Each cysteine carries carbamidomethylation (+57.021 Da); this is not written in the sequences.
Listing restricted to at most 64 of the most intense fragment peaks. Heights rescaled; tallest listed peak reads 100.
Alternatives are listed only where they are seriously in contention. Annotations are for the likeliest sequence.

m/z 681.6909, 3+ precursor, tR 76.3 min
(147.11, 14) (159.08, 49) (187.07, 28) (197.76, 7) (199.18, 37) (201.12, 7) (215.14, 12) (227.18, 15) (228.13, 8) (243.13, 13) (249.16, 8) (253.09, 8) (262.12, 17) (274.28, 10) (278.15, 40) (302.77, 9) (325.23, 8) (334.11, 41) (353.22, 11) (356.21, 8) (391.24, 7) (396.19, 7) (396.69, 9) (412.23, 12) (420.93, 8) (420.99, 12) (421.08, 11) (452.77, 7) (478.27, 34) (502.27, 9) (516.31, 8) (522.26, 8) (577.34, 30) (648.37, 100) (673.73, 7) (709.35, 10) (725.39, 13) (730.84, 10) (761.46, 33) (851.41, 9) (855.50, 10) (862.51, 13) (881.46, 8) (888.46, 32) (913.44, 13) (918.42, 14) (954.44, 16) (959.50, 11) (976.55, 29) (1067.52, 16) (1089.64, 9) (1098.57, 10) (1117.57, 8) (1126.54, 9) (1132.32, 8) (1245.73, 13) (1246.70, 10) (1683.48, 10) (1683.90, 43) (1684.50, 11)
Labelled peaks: 147.11: y1 | 278.15: y2 | 391.24: y3 | 478.27: y4 | 577.34: y5 | 648.37: y6 | 761.46: y7 | 862.51: y8 | 976.55: y9 | 1089.64: y10 | 1245.73: y12 | 187.07: b2 | 334.11: b3 | 954.44: b9 | 1067.52: b10 | 159.08: a2 | 201.12: internal-SL | 215.14: internal-TI
Best match: DAM(ox)VEVHGVLNTIAVSLMK (very strong)
Mods: oxidation on M3
Precursor mass error: -1.5 ppm
Explained intensity: 50%
Observed mass: 2042.051 Da
Stretches of unproven order: D1-A2, V4-H7, G8-V9

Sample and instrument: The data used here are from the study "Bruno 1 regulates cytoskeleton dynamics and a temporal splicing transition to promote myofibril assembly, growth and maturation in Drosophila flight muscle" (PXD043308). Taxon: Drosophila melanogaster. The study examines how the CELF family RNA-binding protein Bruno 1 (Bru1) controls myofibril assembly, growth and maturation and a developmental splicing transition in Drosophila indirect flight muscle. Whole-proteome label-free mass spectrometry compared control (w1118) and bru1 mutant (bru1M2) flight muscle at 72 h after puparium formation and in 1-day adults, with 4 biological replicates per genotype, alongside mRNA-Seq. The sample: material: flight muscle. Digested with trypsin. The instrument was Q Exactive HF, and the fragmentation method was HCD.